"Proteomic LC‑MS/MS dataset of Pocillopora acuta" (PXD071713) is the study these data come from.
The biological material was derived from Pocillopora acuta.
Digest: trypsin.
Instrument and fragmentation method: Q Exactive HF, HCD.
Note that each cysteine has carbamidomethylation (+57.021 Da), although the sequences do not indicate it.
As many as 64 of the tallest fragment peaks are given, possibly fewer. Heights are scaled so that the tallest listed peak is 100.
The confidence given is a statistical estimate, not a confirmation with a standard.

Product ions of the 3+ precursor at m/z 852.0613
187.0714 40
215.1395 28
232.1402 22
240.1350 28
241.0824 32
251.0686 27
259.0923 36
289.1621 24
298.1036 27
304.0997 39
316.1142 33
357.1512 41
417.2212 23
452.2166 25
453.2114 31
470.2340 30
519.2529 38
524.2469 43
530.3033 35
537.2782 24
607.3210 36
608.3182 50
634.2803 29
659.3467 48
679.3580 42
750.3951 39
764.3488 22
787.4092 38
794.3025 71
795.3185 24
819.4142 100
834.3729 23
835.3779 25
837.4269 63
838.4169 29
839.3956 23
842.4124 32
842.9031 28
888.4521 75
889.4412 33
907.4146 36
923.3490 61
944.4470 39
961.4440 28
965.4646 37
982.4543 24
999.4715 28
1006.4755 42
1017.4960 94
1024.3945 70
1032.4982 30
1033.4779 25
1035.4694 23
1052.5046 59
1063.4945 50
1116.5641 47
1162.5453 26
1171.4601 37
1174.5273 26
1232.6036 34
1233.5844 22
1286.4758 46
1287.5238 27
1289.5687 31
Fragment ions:
289.1621,y2 +NR
417.2212,y3 +Q
530.3033,y4 +L
659.3467,y5 +E
787.4092,y6 +Q
888.4521,y7 +T
1017.4960,y8 +E
1116.5641,y9 +V
357.1512,b3 +NNQ
470.2340,b4 +L
453.2114,b4-NH3
Leading candidate: NNQLEANYQESM[Oxidation]VETQELQNR [fairly confident]
Chemical formula: C103H164N32O42S; Mass error: +8.6 ppm; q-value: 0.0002; Neutral mass: 2553.162 Da